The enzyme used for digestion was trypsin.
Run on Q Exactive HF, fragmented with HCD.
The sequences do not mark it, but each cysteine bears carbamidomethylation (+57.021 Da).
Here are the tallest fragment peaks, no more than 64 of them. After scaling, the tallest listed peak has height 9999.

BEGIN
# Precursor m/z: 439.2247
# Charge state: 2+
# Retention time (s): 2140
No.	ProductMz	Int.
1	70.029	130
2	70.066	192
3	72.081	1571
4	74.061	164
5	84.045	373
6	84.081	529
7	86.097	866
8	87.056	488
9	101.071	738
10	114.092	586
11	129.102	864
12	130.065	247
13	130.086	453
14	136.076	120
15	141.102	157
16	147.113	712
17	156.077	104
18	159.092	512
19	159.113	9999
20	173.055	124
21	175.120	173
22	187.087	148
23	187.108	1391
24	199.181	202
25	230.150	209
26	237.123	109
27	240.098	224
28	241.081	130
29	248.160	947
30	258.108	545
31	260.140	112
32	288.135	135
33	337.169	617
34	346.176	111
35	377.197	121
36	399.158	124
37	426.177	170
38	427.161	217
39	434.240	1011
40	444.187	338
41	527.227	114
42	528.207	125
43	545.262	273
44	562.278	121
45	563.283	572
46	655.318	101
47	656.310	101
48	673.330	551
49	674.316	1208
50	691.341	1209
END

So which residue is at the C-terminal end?
Lysine, i.e. K.

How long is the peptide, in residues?
The peptide is 7 residues long.

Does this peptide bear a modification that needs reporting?
No, there is none to report.

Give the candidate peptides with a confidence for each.
1. SVQEWTK, probability 0.99

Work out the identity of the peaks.
159.113 a2, 72.081 V immonium, 187.108 b2, 691.341 y5, 674.316 y5-NH3, 434.240 y3, 248.160 y2, 129.102 y1-H2O, 101.071 Q immonium, 147.113 y1, 337.169 y5-H2O++, 563.283 y4, 673.330 y5-H2O, 258.108 int(QE), 84.081 K-NH3 immonium, 159.092 W immonium, 130.086 y1-NH3, 84.045 E-H2O immonium, 444.187 int(QEW), 240.098 int(QE-H2O), 230.150 y2-H2O, 426.177 int(QEW-H2O), 74.061 T immonium, 288.135 int(WT), 260.140 int(WT-CO), 346.176 y5++

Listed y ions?
y1, y2, y3, y4 and y5.

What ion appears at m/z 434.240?
m/z 434.240 is y3: the last 3 residues (WTK), charge 1+.

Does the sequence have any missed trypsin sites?
No missed cleavages.

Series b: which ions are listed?
b2.